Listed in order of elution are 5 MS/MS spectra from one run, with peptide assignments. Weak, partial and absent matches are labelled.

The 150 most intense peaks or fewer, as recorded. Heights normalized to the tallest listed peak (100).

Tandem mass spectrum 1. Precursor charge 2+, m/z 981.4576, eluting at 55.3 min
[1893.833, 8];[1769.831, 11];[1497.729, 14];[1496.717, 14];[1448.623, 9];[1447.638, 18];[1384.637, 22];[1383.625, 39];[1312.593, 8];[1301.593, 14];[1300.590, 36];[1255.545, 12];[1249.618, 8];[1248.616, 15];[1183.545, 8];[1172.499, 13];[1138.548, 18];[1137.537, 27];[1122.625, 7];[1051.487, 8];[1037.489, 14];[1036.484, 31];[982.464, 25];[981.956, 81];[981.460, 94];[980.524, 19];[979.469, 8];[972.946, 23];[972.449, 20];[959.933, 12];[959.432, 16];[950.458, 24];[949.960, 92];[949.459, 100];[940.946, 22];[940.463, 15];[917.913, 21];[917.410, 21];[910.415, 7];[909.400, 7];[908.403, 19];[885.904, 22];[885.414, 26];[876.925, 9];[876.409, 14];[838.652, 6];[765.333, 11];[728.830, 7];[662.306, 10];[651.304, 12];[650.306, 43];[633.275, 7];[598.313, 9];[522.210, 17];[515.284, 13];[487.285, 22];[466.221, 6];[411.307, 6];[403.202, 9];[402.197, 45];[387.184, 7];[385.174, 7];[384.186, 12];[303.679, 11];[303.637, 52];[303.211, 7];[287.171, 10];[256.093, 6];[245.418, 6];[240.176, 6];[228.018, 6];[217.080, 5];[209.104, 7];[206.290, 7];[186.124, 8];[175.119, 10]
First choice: no peptide assigned

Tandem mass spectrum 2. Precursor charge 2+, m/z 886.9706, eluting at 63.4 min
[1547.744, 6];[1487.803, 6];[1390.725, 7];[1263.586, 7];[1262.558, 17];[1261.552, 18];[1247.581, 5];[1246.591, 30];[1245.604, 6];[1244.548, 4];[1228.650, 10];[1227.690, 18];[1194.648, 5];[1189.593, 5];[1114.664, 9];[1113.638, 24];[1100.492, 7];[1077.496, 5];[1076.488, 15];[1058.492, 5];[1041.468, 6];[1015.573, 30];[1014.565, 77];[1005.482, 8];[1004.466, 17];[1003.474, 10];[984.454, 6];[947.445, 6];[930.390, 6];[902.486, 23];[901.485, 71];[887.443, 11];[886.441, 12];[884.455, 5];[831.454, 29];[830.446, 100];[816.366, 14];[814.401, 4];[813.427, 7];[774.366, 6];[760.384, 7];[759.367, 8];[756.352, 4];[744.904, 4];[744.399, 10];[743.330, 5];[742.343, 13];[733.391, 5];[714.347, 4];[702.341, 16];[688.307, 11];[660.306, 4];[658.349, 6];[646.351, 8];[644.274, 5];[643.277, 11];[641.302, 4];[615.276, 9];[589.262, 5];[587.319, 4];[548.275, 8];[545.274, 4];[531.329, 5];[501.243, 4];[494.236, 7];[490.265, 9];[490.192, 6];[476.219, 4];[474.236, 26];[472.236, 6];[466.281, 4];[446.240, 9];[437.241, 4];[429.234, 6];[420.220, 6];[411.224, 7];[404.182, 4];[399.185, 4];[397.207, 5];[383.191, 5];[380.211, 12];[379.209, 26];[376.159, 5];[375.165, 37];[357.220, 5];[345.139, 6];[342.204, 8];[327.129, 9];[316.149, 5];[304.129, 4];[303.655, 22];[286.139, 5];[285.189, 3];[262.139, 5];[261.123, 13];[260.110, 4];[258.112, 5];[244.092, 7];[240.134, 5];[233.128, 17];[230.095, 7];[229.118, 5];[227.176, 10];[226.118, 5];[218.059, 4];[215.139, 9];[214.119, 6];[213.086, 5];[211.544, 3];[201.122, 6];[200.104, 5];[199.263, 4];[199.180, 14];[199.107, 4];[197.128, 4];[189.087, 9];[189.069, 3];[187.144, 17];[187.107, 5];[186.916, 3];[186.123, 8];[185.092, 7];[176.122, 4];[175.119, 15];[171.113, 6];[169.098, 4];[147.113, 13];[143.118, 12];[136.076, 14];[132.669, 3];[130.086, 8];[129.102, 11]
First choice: GLDPYNVLAPK[Carbamidomethyl]GASGTR
Conf.: 75%
Other contenders: something else 25%
What each peak is: imm(Y) = 136.076, a(2) = 143.118, AP internal = 169.098, b(2) = 171.113, y(1) = 175.119, y(1) 13C = 176.122, DP-CO internal = 185.092, NV-CO internal = 186.123, LD-CO internal = 201.122, DP internal = 213.086, NV internal = 214.119, LD internal = 229.118, PY-CO internal = 233.128, PY internal = 261.123, b(3) = 286.139, PYN internal = 375.165, b(4) = 383.191, y(4) = 420.220, y(5)-NH3 = 474.236, DPYN internal = 490.192, YNVL internal = 490.265, y(6) = 548.275, PYNVL internal = 587.319, b(6)-NH3 = 643.277, b(6) = 660.306, y(7) = 733.391, b(7)-NH3 = 742.343, y(14)++ = 744.399, y(14)++ 13C = 744.904, b(7) = 759.367, y(8)-NH3 = 813.427, y(8) = 830.446, y(8) 13C = 831.454, y(9)-NH3 = 884.455, y(9) = 901.485, y(9) 13C = 902.486, y(10) = 1014.565, y(10) 13C = 1015.573, y(11) = 1113.638, y(12) = 1227.690, y(13) = 1390.725, y(14) = 1487.803

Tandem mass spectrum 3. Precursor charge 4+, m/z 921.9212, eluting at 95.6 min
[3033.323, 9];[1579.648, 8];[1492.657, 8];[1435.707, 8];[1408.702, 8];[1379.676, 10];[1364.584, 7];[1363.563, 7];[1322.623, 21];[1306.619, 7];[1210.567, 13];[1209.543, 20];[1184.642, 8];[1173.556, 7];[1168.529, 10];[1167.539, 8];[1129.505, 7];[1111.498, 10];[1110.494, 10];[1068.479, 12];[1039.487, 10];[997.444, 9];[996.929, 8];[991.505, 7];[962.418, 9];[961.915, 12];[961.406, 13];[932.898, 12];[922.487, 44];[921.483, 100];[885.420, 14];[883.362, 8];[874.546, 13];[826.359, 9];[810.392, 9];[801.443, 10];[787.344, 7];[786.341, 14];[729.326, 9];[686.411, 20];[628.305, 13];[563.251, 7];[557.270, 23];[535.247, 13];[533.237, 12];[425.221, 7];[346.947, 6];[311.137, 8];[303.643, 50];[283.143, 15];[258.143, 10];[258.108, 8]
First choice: FLNEHPGGEEVLLEQAGVDASESFEDVGH[Carbamidomethyl]SSDAR
Conf.: 40%
Other contenders: something else 60%
What each peak is: y(5) = 535.247, y(6) = 729.326, y(7) = 786.341, y(7) 13C = 787.344, y(16)++ = 883.362, y(8) = 885.420, y(17)++ = 932.898, y(18)++ = 961.406, y(18)++ 13C = 961.915, y(18)++ 13C2 = 962.418, y(19)++ = 996.929, b(10) = 1110.494, y(10)-H2O = 1111.498, y(10) = 1129.505, b(11) = 1209.543, b(12) = 1322.623, y(12) = 1363.563, b(13) = 1435.707, y(13) = 1492.657, y(14) = 1579.648

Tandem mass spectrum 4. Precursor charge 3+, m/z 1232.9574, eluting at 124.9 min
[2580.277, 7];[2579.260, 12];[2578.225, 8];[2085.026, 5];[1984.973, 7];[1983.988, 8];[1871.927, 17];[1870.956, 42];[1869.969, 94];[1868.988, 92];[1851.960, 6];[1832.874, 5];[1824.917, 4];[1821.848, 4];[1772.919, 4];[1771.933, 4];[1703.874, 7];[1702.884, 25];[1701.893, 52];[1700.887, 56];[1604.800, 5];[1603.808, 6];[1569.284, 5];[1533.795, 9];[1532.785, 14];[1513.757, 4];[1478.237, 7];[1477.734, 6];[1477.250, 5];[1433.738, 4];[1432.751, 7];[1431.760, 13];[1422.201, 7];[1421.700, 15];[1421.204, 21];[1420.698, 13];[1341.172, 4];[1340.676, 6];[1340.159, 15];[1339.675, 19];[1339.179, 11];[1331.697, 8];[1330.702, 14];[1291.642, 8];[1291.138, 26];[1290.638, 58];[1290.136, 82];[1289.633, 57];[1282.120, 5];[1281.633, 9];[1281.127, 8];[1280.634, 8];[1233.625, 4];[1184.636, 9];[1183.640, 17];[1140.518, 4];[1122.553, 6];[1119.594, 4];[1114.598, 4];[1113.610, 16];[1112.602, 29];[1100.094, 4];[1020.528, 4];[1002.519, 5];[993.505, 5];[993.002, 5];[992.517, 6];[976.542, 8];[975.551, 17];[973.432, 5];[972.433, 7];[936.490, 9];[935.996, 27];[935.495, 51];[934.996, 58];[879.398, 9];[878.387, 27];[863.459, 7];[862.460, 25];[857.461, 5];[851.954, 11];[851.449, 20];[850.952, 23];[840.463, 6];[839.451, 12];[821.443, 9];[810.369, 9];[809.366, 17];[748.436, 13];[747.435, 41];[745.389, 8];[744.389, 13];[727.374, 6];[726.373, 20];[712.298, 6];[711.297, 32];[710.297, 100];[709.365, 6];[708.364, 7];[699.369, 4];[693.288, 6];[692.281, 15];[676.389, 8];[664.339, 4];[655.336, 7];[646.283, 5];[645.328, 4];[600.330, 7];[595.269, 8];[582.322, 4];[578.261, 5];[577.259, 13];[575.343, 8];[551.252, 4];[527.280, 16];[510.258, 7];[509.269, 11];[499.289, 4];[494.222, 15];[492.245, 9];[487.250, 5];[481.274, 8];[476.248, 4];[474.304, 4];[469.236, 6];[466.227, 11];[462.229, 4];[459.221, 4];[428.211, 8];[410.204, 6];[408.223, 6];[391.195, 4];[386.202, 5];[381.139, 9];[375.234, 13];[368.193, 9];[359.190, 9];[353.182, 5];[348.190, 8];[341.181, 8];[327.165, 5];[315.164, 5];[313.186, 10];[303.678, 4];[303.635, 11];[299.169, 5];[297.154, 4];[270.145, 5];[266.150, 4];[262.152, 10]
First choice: GSITSVQAIYVPAD[Dehydrated]DLTDPAPATTFAHLDATTVLSR
Conf.: 40%
Other contenders: GSITSVQAIYVPADD[Dehydrated]LTDPAPATTFAHLDATTVLSR 40%; GSITSVQAIYVPADDLT[Dehydrated]DPAPATTFAHLDATTVLSR 5%; something else 15%
What each peak is under the best match: y(2) = 262.152, PAP internal = 266.150, PAT internal = 270.145, SVQ-H2O internal = 297.154, VQA internal = 299.169, QAI internal = 313.186, SVQ internal = 315.164, b(4)-H2O = 341.181, AIY internal = 348.190, b(4) = 359.190, y(3) = 375.234, PAD[Dehydrated]D internal = 381.139, SVQA internal = 386.202, b(5)-H2O = 428.211, y(4) = 474.304, QAIY internal = 476.248, PAD[Dehydrated]DL internal = 494.222, b(6)-H2O = 527.280, y(5) = 575.343, PAD[Dehydrated]DLT internal = 595.269, b(7)-H2O = 655.336, y(6) = 676.389, b(8)-H2O = 726.373, b(8)-H2O 13C = 727.374, b(8) = 744.389, b(8) 13C = 745.389, y(7) = 747.435, y(7) 13C = 748.436, b(9)-H2O = 839.451, y(16)++ = 850.952, y(16)++ 13C = 851.449, y(16)++ 13C2 = 851.954, b(9) = 857.461, y(8) = 862.460, y(8) 13C = 863.459, y(18)++ = 934.996, y(18)++ 13C = 935.495, y(18)++ 13C2 = 935.996, y(18)++ 13C3 = 936.490, y(9) = 975.551, y(19)++ = 992.517, b(10)-H2O = 1002.519, b(10) = 1020.528, y(10) = 1112.602, y(10) 13C = 1113.610, b(11) = 1119.594, y(11) = 1183.640, y(11) 13C = 1184.636, y(25)-H2O++ = 1280.634, y(25)-H2O++ 13C = 1281.127, y(25)-H2O++ 13C2 = 1281.633, y(25)++ = 1289.633, y(25)++ 13C = 1290.136, y(25)++ 13C2 = 1290.638, y(25)++ 13C3 = 1291.138, y(12) = 1330.702, y(12) 13C = 1331.697, y(26)++ = 1339.179, y(26)++ 13C = 1339.675, y(27)++ = 1420.698, y(27)++ 13C = 1421.204, y(27)++ 13C2 = 1421.700, y(27)++ 13C3 = 1422.201, y(13) = 1431.760, y(13) 13C = 1432.751, y(28)++ = 1477.250, y(14) = 1532.785, y(14) 13C = 1533.795, b(32)-NH3++ = 1603.808, y(16) = 1700.887, y(16) 13C = 1701.893, y(16) 13C2 = 1702.884, y(16) 13C3 = 1703.874, y(17) = 1771.933, y(18)-NH3 = 1851.960, y(18) = 1868.988, y(19) = 1983.988, y(20) = 2085.026, y(25) = 2578.225

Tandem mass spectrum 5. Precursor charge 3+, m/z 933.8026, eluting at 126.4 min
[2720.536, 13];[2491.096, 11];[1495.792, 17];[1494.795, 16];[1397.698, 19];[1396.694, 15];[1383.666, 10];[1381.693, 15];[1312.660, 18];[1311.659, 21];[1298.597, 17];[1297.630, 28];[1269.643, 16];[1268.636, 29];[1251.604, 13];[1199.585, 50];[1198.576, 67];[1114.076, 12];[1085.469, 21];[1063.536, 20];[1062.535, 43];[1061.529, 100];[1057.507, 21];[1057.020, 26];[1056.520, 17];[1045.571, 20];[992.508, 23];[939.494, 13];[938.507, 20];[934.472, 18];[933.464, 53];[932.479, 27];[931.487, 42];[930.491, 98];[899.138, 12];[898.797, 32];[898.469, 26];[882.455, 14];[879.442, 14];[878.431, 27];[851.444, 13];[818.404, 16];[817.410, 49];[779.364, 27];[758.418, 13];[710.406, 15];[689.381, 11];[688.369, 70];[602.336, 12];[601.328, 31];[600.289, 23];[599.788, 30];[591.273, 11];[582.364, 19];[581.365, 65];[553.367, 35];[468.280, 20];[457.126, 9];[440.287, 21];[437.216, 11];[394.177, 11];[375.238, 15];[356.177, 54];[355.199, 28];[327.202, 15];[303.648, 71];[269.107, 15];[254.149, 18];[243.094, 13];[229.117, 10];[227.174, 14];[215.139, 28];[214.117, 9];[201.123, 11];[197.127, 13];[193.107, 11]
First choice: unidentified

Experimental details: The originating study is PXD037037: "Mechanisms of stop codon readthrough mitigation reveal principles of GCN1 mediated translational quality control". Organisms in this study: Caenorhabditis elegans and Homo sapiens. Proteins were digested with trypsin. Mass spectrometer Q Exactive HF, fragmentation HCD.